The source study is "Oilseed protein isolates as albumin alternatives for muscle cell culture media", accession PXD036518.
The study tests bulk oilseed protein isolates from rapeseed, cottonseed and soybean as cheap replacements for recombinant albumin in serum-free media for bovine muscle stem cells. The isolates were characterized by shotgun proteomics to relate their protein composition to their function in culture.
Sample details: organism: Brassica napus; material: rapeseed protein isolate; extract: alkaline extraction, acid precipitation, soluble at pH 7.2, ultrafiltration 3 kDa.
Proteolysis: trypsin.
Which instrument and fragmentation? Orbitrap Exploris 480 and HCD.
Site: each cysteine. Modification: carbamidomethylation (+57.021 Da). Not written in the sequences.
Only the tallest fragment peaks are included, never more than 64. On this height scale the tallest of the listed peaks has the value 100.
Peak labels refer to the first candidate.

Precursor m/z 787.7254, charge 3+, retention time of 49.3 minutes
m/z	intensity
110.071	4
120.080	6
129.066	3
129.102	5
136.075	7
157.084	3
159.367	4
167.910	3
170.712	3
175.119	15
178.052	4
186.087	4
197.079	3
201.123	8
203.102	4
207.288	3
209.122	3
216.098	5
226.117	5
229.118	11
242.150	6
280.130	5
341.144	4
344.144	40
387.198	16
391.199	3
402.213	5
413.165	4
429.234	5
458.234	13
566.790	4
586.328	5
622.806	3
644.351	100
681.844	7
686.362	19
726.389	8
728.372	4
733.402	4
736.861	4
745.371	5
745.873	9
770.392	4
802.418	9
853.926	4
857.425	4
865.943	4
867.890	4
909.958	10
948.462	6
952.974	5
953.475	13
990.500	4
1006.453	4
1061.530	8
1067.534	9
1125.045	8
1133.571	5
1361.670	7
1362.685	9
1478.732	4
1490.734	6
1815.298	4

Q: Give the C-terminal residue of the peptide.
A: R, that is, arginine.

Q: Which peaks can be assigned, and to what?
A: 175.119 = y1; 387.198 = y3; 458.234 = y4; 586.328 = y5; 733.402 = y6; 990.500 = y8; 1061.530 = y9; 566.790 = y10^2; 1361.670 = y12; 745.371 = y13^2; 865.943 = y15^2; 952.974 = y17^2; 229.118 = b2; 344.144 = b3; 736.861 = y13-NH3^2; 857.425 = y15-NH3^2; 201.123 = a2; 120.080 = immonium F; 1362.685 = y12 isotope

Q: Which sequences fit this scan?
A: IDDLSSQLQTQAAEQFKAPDR - almost certain, 99%

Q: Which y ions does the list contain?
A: y1, y3, y4, y5, y6, y8, y9, y10, y12, y13, y15 and y17.

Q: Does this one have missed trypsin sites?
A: 1: after K17.

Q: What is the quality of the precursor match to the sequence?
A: Calculated m/z: 787.7275; error: -2.7 ppm.